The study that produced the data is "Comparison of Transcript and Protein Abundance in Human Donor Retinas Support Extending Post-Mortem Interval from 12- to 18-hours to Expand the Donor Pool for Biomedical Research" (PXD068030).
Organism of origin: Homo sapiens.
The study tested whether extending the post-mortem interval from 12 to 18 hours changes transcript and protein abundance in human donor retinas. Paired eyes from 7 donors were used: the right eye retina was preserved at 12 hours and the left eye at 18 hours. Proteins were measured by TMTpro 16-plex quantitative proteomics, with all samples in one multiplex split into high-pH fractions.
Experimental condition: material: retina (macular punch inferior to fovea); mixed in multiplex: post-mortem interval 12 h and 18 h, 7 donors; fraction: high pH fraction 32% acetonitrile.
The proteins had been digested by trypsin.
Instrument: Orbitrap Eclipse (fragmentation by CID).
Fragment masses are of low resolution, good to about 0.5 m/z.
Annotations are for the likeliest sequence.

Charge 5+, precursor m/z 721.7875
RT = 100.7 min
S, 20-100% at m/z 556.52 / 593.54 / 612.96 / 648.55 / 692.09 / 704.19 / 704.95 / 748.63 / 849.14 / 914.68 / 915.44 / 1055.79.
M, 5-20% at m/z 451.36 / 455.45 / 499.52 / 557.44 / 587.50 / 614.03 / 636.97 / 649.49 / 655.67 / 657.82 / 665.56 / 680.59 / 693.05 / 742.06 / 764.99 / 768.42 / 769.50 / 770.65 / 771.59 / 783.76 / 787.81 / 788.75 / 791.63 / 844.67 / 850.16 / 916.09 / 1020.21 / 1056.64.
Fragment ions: 451.36 y1 +K(tmtpro), 455.45 y5²⁺, 556.52 y7²⁺ +SD, 612.96 y8²⁺ +L, 648.55 y9²⁺ +A, 692.09 y10²⁺ +S, 748.63 y11²⁺ +L, 593.54 y14³⁺ +PNA, 791.63 b13²⁺, 849.14 b14²⁺ +D, 914.68 b15²⁺ +M, 1020.21 b17²⁺ +PN, 1055.79 b18²⁺ +A
Likeliest peptide: (tmtpro)-VADALTNAVAHVDDMPNALSALSDLHAHK(tmtpro)
Probability: 90%
Mods: a TMTpro tag on the N-terminus and a TMTpro tag on K29
Formula: C144[13C]14H256N40[15N]4O49S
Backbone bonds with an ion: 11 of 28
Organism: Homo sapiens
Neutral mass: 3603.901 Da